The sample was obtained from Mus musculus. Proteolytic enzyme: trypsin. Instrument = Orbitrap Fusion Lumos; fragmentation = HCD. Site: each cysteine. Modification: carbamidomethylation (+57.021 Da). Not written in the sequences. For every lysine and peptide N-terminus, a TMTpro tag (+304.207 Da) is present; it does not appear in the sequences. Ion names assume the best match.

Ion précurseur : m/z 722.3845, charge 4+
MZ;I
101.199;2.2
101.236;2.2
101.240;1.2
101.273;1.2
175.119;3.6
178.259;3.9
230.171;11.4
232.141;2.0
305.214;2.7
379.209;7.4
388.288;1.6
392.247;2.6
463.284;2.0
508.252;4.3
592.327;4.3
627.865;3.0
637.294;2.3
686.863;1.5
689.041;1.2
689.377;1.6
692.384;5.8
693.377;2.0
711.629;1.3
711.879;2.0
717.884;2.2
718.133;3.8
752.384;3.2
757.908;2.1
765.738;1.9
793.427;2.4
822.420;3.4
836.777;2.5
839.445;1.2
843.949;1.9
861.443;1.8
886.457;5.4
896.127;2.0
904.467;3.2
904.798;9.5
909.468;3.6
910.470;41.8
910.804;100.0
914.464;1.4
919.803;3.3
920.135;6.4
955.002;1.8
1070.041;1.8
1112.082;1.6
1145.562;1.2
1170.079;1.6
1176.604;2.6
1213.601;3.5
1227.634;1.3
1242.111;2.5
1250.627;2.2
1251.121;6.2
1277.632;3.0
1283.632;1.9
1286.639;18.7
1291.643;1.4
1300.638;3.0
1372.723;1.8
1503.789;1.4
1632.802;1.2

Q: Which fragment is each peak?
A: 175.12 is y1 | 232.14 is y2 | 305.21 is intact tag | 379.21 is y3 | 392.25 is b1 | 463.28 is b2 | 508.25 is y4 | 592.33 is b3 | 627.87 is b6 2+ | 637.29 is y5 | 686.86 is y9 2+ | 689.04 is y12 3+ | 689.38 is y12 3+ iso1 | 692.38 is b7 2+ | 693.38 is b4 | 717.88 is p-H2O 4+ | 718.13 is p-NH3 4+ | 752.38 is y10 2+ | 757.91 is b8 2+ | 765.74 is y14 3+ | 793.43 is b9 2+ | 822.42 is b5 | 836.78 is b14 3+ | 843.95 is b10 2+ | 909.47 is b11 2+ | 1372.72 is y9 | 1632.80 is y11

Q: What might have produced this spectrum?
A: SAETEKEMATMKEEFGR
Probability: 99%

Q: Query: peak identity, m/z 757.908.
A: m/z 757.908 represents b8 2+, namely the first 8 residues (SAETEKEM), charge 2+.

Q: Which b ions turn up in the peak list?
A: b1, b2, b3, b4, b5, b6, b7, b8, b9, b10, b11 and b14.

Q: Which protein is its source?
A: Myosin-7 (Myh7, Q91Z83), residues 842 to 858.